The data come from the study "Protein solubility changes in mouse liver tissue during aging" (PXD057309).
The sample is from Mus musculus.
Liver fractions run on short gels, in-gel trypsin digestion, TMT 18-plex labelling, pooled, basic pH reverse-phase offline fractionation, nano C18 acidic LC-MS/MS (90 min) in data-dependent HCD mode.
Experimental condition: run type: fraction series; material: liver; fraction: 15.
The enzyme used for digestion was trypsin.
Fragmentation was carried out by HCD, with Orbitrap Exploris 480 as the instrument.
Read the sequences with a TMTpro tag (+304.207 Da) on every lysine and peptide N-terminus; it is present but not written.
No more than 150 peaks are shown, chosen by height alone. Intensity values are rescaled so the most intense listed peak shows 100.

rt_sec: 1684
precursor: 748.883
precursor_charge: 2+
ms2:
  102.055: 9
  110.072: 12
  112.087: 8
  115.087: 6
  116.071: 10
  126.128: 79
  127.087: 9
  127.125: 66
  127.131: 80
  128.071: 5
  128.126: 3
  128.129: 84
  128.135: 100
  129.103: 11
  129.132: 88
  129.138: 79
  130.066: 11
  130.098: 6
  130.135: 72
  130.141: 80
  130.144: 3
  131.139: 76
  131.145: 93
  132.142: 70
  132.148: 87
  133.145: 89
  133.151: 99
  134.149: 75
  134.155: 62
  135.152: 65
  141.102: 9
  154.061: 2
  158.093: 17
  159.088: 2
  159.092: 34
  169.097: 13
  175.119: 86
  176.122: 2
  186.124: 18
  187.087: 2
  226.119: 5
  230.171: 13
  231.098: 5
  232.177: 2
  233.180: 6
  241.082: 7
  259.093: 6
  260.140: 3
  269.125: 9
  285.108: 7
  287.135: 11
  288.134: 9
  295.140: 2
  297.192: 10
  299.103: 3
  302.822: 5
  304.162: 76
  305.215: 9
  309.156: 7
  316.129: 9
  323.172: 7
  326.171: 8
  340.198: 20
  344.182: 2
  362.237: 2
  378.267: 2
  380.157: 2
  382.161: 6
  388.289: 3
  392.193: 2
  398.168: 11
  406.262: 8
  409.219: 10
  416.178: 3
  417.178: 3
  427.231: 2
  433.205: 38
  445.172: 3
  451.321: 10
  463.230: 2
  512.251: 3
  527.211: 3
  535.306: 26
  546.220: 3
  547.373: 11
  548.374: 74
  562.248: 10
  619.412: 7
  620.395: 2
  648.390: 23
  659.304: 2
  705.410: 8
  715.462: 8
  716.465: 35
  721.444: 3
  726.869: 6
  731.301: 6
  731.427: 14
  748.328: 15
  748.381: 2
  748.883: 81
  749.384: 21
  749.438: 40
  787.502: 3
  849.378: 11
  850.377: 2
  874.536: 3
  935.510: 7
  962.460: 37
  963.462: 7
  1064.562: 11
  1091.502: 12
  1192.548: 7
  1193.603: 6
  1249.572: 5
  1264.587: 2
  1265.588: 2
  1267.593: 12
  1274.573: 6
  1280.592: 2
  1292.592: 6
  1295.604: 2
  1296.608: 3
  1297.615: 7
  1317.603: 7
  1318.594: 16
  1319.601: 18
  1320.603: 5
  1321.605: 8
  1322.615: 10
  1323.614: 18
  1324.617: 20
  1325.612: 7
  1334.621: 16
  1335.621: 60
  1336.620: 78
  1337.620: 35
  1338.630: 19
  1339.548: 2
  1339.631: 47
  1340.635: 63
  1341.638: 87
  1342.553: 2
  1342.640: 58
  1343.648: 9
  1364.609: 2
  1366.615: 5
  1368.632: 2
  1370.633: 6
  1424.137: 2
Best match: TELTWEEER, very strong
Modified residues: only the fixed ones
Molecular formula: C59[13C]7H102N14[15N]2O23
Theoretical neutral mass: 1495.7479 Da
Share of listed intensity explained: 63%
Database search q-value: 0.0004
Protein match: Small ribosomal subunit protein mS27 (Mrps27, Q8BK72)
Position in protein: 194-202
Precursor neutral mass: 1495.751 Da
Order taken from the database: T4-W5
Peak annotations: immonium E 102.055; immonium R-NH3 112.087; reporter ion 126.128; reporter ion 127.125; reporter ion 127.131; reporter ion 128.126; reporter ion 128.129; reporter ion 128.135; reporter ion 129.132; reporter ion 129.138; reporter ion 130.135; reporter ion 130.141; reporter ion 130.144; reporter ion 131.139; reporter ion 131.145; reporter ion 132.142; reporter ion 132.148; reporter ion 133.145; reporter ion 133.151; reporter ion 134.149; reporter ion 134.155; reporter ion 135.152; y1-NH3 158.093; immonium W 159.092; y1 175.119; y1 isotope 176.122; y2-NH3 287.135; y2 304.162; intact tag 305.215; ELT-H2O internal 326.171; ELT internal 344.182; a1 378.267; b1 406.262; y3-NH3 416.178; TWE internal 417.178; y3 433.205; WEE internal 445.172; b2 535.306; TWEE internal 546.220; y4 562.248; a3 620.395; b3 648.390; y5-NH3 731.301; b4-H2O 731.427; precursor^2 748.883; precursor^2 isotope 749.384; y6 849.378; y6 isotope 850.377; b5 935.510; y7 962.460; y7 isotope 963.462; b6 1064.562; y8 1091.502; b7 1193.603